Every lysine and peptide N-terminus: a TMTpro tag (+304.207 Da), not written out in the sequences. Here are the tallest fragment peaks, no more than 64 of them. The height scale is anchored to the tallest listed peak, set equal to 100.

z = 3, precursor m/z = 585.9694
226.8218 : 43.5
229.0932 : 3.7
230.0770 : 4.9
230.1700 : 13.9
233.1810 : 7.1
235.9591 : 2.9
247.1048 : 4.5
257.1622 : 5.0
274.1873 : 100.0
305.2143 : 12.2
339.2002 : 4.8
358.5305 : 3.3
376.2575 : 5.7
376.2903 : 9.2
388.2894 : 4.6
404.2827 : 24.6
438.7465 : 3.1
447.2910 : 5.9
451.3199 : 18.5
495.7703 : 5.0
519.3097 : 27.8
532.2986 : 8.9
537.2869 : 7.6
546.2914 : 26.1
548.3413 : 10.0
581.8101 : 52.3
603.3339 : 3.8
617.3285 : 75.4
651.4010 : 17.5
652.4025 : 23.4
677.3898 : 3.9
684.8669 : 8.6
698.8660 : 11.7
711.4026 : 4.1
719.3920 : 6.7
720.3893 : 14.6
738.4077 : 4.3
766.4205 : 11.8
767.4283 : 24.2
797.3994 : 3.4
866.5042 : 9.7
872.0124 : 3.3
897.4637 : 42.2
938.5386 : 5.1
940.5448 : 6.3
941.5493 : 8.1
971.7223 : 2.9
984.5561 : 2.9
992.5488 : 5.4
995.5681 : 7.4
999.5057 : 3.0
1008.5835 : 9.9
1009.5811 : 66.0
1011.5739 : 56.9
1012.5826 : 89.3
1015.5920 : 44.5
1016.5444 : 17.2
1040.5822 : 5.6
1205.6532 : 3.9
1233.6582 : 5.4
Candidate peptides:
#1 RTDAQNTAAYIGNG [99%]
Mods: only the fixed ones; Molecular formula: C67[13C]7H119N21[15N]2O26; Error: -0.5 ppm; Termini: one end was not made by the enzyme
Labelled peaks:
247.1048,y3+
677.3898,b3+
339.2002,b3++
438.7465,b5++
495.7703,b6++
546.2914,b7++
581.8101,b8++
1233.6582,b9+
617.3285,b9++
698.8660,b10++
229.0932,y3-H2O+
230.0770,y3-NH3+
537.2869,b7-H2O++
1205.6532,a9+
305.2143,tag ion

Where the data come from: The sample was digested using trypsin. Measurements were performed with Orbitrap Fusion Lumos as the instrument.